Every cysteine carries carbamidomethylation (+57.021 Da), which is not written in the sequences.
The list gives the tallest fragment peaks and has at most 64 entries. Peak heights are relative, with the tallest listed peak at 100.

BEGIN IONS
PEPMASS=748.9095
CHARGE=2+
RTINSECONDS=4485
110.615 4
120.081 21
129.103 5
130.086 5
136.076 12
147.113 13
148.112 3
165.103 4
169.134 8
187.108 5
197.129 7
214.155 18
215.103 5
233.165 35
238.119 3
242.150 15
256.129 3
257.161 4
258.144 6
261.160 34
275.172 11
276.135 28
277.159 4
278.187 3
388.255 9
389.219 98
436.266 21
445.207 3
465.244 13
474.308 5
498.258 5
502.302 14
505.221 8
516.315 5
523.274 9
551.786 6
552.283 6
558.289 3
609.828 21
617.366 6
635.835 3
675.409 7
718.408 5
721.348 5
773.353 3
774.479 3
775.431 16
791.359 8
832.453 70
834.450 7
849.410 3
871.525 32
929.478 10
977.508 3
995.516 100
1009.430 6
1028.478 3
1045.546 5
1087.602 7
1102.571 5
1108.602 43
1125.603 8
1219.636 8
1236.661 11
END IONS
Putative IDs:
1. IFQIYGGTTQIQK	0.99
Modified residues: none | Precursor mass error: +0.6 ppm | Share of listed intensity explained: 73% | Bonds covered: 11 of 12 | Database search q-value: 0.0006 | Species: Pristionchus pacificus | Neutral mass: 1495.804 Da | Order taken from the database: I1-F2
Ions assigned:
- 147.113: y1
- 275.172: y2
- 388.255: y3
- 516.315: y4
- 617.366: y5
- 718.408: y6
- 775.431: y7
- 832.453: y8
- 995.516: y9
- 498.258: y9++
- 1108.602: y10
- 1236.661: y11
- 261.160: b2
- 389.219: b3
- 502.302: b4
- 129.103: y1-H2O
- 130.086: y1-NH3
- 257.161: y2-H2O
- 258.144: y2-NH3
- 977.508: y9-H2O
- 1219.636: y11-NH3
- 609.828: y11-H2O++
- 233.165: a2
- 474.308: a4
- 214.155: internal QI-CO
- 242.150: internal QI
- 276.135: internal FQ
- 552.283: internal FQIY
- 120.081: imm. F
- 136.076: imm. Y

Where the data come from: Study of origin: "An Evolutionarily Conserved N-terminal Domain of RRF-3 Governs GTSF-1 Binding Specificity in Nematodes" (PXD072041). Species listed for the study: Caenorhabditis briggsae and Pristionchus pacificus. Sample conditions: material: whole animals (gravid adults); genotype: wild type; treatment: IgG control (rabbit IgG); time: adult; extract: immunoprecipitation. The digesting enzyme was trypsin. Precursors were fragmented using HCD; instrument: Q Exactive Plus.